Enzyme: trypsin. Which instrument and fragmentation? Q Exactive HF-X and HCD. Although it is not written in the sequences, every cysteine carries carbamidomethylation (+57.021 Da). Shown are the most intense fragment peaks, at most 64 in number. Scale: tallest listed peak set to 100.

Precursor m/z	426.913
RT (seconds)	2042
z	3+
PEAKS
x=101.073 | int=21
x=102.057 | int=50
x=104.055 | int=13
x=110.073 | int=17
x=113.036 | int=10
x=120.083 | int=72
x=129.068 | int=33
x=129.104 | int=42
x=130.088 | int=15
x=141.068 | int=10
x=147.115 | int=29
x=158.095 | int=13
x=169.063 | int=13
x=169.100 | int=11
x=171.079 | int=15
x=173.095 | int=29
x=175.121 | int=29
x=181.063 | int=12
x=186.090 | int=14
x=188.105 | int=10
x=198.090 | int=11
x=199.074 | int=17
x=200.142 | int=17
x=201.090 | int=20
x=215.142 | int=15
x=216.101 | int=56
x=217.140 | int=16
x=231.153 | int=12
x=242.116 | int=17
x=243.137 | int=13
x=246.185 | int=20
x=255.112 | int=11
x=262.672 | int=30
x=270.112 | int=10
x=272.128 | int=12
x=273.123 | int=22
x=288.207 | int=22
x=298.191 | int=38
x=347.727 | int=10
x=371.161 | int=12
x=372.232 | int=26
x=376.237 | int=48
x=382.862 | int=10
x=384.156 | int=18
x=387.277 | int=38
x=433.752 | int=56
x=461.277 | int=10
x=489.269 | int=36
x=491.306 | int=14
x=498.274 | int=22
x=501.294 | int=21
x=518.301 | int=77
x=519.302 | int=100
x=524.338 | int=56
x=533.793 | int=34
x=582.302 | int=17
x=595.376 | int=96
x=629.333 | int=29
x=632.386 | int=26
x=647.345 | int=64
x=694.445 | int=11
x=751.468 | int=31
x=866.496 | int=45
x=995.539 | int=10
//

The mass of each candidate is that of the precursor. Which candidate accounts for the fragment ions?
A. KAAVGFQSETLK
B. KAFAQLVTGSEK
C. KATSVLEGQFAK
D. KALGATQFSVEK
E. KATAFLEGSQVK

Candidate E, KATAFLEGSQVK. Matched fragment ions of the b and y series: 2 for A, 2 for B, 2 for C, 2 for D and 8 for E.

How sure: 99%
Ion assignments: y1 = 147.115, y2 = 246.185, y4 = 461.277, y5 = 518.301, y6 = 647.345, b2 = 200.142, b4 = 372.232, b5 = 519.302, b6 = 632.386, y1-18 = 129.104, y1-17 = 130.088, y6-18 = 629.333, b5-18 = 501.294, a5 = 491.306, internal GSQ-18 = 255.112, internal GSQ = 273.123, imm Q = 101.073, imm E = 102.057, imm F = 120.083
Another precursor seems to contribute: TNAEDGVAHVIR, charge 3, m/z 427.90; its peaks: y1 = 175.121, b2 = 216.101, y2 = 288.207, y3 = 387.277, y4 = 524.338, y5 = 595.376, y6 = 694.445, y7 = 751.468, y8 = 866.496, y9 = 995.539